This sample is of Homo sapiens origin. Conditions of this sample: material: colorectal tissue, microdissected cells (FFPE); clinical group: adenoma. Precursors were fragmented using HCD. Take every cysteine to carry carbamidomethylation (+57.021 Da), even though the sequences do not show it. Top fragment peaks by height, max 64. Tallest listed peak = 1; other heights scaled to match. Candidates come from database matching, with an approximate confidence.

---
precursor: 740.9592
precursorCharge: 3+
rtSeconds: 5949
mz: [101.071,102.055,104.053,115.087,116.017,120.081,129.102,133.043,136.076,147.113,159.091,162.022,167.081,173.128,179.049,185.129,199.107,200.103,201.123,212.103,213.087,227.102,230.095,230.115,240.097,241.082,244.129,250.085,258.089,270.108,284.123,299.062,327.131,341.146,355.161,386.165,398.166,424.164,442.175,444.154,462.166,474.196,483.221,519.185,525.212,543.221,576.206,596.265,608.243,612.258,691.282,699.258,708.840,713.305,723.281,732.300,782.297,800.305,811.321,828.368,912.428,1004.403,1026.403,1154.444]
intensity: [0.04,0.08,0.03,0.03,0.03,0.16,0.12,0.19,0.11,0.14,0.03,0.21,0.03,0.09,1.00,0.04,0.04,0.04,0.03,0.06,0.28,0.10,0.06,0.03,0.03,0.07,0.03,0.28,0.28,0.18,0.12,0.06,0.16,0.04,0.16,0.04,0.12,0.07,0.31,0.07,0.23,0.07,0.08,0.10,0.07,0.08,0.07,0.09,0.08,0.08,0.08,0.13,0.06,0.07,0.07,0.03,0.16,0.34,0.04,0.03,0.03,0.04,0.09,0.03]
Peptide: PCPSPCTPEQQESFGGPDAC
Match probability: 0.99
Modified residues: only the fixed ones; Molecular formula: C90H133N25O35S3; Precursor error: -0.0 ppm; Explained intensity: 73%; Bond coverage: 12 of 19; Taxon: Homo sapiens; Order not fixed by the main ion series: P1-C2, P3-S4, P5-C6, P8-E9, Q11-S13, P17-D18
Fragment assignments:
y1 179.05
y2 250.09
y4 462.17
y5 519.19
y6 576.21
y7 723.28
b2 258.09
b4 442.18
b6 699.26
b7 800.31
b9 1026.40
b10 1154.44
y4-H2O 444.15
b4-H2O 424.16
b7-H2O 782.30
a2 230.10
int TP 199.11
int GGP 212.10
int PD 213.09
int PE 227.10
int GPD 270.11
int PDA 284.12
int GGPD 327.13
int GPDA 341.15
int PEQ 355.16
int EQQ 386.17
int PEQQ 483.22
int PSPCT 543.22
int PEQQE 612.26
immonium Q 101.07
immonium E 102.06
immonium F 120.08
immonium C(cam) 133.04